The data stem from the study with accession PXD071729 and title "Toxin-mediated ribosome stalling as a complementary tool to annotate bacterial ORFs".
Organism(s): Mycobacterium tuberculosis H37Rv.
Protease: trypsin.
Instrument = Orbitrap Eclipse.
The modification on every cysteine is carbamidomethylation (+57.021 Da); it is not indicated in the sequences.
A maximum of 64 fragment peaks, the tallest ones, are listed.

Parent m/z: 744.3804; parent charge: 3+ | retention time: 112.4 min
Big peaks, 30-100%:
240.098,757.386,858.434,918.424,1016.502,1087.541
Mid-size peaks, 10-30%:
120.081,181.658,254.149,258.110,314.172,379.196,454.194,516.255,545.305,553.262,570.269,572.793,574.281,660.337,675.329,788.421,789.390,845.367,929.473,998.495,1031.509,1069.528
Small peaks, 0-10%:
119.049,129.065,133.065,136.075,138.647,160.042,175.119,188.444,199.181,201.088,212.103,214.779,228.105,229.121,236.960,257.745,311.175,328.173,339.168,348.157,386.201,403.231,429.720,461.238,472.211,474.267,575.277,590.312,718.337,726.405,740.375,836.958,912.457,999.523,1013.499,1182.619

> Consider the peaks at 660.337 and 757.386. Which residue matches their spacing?
The gap comes to 97.049. The residue that fits is proline (P), residue mass 97.053.

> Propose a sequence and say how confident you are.
EQVDVFAELLASATPDAAQQK [near certain, 99%]

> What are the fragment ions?
757.39: y7, 918.42: b8, 240.10: b2-H2O, 1016.50: y10, 858.43: y8, 1087.54: y11, 1069.53: y11-H2O, 1031.51: b9, 454.19: b4-H2O, 545.31: y5, 929.47: y9, 379.20: y7^2, 120.08: Imm-F, 258.11: b2, 998.50: y10-H2O, 553.26: b5-H2O, 660.34: y6, 314.17: internal VDV, 339.17: b3-H2O, 403.23: y3, 1182.62: y12-H2O, 1013.50: b9-H2O, 429.72: y8^2, 386.20: y3-NH3, 718.34: b6, 348.16: internal FAE, 461.24: internal VDVF, 474.27: y4, 229.12: y4-NH3^2, 201.09: internal AE